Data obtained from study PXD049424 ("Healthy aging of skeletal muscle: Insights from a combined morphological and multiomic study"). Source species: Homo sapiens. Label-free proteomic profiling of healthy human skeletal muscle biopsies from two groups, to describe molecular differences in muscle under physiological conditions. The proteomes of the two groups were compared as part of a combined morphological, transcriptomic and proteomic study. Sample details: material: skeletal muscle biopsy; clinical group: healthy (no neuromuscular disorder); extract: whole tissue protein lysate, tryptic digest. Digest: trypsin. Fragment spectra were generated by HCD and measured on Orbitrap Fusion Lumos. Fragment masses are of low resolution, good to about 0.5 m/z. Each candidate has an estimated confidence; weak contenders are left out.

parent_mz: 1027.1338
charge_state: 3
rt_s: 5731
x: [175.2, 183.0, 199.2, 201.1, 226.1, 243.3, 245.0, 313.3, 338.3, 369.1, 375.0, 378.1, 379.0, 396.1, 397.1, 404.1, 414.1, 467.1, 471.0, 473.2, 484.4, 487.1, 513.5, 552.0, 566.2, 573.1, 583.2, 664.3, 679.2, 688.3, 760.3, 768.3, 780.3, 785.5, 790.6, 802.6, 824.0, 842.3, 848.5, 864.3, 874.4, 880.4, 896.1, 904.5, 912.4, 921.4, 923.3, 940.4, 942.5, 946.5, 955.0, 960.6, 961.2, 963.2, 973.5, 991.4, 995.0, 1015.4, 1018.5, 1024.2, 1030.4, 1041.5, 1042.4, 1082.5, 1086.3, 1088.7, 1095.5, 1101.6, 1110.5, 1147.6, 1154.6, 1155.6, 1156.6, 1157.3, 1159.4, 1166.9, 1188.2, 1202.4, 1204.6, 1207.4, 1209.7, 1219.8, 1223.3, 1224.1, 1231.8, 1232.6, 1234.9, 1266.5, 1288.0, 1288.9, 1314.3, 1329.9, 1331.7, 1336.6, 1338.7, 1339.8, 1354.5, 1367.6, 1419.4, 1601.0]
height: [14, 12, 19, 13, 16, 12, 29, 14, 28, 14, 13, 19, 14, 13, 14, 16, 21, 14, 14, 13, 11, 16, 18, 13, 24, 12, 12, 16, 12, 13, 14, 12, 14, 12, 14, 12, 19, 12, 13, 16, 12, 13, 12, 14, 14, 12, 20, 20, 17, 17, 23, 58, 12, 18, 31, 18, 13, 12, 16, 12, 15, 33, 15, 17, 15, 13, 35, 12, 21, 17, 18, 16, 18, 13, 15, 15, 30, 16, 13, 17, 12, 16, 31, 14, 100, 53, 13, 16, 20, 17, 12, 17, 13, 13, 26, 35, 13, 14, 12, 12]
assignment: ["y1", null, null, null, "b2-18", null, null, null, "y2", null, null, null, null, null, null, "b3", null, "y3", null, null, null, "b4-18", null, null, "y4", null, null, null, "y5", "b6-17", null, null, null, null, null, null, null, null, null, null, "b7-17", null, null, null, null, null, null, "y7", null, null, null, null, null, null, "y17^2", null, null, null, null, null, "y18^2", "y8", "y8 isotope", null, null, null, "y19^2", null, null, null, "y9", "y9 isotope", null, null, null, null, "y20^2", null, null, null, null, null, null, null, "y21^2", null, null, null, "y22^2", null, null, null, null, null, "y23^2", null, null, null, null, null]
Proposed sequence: ENC[Carbamidomethyl]TISWENPLDNGGSEITNFIVEYR + a sodium ion in place of a proton (+21.982 Da) (site open) - 0.90
From protein: Titin (TTN, Q8WZ42)
Protein positions: 18943-18968
Taxon: Homo sapiens